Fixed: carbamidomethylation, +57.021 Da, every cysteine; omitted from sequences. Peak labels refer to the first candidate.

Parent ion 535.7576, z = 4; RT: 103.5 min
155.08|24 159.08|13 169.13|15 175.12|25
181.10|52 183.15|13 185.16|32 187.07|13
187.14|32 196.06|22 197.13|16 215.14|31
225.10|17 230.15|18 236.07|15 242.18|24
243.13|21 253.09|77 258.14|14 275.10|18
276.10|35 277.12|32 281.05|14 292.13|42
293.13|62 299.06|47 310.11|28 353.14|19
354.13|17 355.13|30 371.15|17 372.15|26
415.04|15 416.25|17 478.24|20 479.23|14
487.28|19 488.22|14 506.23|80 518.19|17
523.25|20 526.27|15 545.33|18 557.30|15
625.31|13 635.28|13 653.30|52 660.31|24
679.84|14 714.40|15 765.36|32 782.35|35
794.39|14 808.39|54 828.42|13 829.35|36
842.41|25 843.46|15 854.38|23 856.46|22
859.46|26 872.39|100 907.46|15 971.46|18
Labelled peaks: 523.25 y4; 660.31 y5; 872.39 y7; 971.46 y8; 679.84 y12^2; 253.09 b2; 310.11 b3; 506.23 b5; 653.30 b6; 782.35 b7; 258.14 y2-17; 808.39 y7-64; 854.38 y7-18; 907.46 y8-64; 488.22 b5-18; 225.10 a2; 478.24 a5; 625.31 a6; 416.25 internal STKV
Best candidate: DHGPVFEASTKVPDHTM(ox)QK
Certainty: very strong
Modifications: oxidation on M17
Calculated mass: 2139.0055 Da
Matched intensity: 38%
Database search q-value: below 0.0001
Species: Danio rerio
Precursor neutral mass: 2139.001 Da
Order not shown by the fragments: D1-H2, P4-V5, A8-K11, P13-D14, T16-K19

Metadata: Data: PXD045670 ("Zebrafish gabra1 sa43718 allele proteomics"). Sample: Danio rerio. Experimental condition: material: whole brain homogenate. The protease here was trypsin. Mass spectrometer: Q Exactive.